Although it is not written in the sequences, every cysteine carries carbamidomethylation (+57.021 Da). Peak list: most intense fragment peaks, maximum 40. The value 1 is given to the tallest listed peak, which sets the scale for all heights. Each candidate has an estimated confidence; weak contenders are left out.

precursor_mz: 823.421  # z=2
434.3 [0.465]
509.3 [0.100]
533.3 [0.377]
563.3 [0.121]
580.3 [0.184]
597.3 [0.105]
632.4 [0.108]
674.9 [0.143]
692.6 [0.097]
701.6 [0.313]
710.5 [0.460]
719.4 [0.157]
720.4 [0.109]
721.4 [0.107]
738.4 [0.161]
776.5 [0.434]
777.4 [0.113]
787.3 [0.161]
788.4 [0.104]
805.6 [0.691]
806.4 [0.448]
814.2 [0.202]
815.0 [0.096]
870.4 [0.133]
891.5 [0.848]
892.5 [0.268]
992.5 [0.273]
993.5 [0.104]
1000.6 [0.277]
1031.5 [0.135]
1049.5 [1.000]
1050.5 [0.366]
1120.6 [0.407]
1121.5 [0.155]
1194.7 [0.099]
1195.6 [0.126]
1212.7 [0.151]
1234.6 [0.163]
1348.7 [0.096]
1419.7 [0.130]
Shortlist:
  LIANNAGTN(deam)GSVVMQR (99%)
PTMs: deamidation on N9 | Share of listed intensity explained: 73% | Bonds covered: 12 of 15
Peak identities:
434.3  y3
533.3  y4
632.4  y5
719.4  y6
776.5  y7
891.5  y8
992.5  y9
1049.5  y10
1120.6  y11
1234.6  y12
1348.7  y13
674.9  y13(2+)
1419.7  y14
710.5  y14(2+)
597.3  b6
870.4  b9
1212.7  b13
1031.5  y10-H2O
509.3  b5-NH3
580.3  b6-NH3
738.4  b8-NH3
1194.7  b13-H2O
1195.6  b13-NH3
777.4  y7 M+1
892.5  y8 M+1
993.5  y9 M+1
1050.5  y10 M+1
1121.5  y11 M+1

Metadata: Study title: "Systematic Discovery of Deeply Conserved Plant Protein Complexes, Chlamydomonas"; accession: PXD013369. Sampled organism(s): Chlamydomonas reinhardtii. For digestion, trypsin was used. Precursors were fragmented using CID. Fragment m/z values are accurate only to about 0.5.